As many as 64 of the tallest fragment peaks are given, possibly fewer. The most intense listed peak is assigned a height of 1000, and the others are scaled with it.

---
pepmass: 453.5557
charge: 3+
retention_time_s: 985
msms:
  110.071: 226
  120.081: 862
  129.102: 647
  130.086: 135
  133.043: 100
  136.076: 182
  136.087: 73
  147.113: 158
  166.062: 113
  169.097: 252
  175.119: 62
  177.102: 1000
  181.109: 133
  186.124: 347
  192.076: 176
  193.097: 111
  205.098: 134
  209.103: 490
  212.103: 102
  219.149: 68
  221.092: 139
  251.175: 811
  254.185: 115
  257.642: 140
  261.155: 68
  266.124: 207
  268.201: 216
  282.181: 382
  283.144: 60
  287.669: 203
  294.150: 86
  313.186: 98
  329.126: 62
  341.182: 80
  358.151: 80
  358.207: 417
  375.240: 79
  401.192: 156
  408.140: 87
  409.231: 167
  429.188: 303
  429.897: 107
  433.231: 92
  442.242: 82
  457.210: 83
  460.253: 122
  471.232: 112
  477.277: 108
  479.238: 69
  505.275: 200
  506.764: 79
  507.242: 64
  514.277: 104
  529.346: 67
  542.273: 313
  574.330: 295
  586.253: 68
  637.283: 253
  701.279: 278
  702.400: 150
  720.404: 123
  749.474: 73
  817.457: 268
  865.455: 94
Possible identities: {"C(cam)SVFYGAPSKSR": 0.99}
Calculated mass: 1357.6449 Da
Intensity explained: 18%
Backbone bonds with an ion: 5 of 11
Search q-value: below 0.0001
Neutral mass: 1357.645 Da
Fragment ions:
mz,ion
175.119,y1
477.277,y4
574.330,y5
287.669,y5²⁺
865.455,y8
433.231,y8²⁺
506.764,y9²⁺
460.253,y4-NH3
329.126,b3-H2O
133.043,a1
120.081,imm(F)
136.076,imm(Y)

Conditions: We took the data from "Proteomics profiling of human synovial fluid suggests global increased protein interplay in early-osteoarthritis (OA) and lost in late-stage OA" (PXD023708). The specimen is from Homo sapiens. Proteolysis: trypsin. These are HCD spectra acquired on Q Exactive HF-X.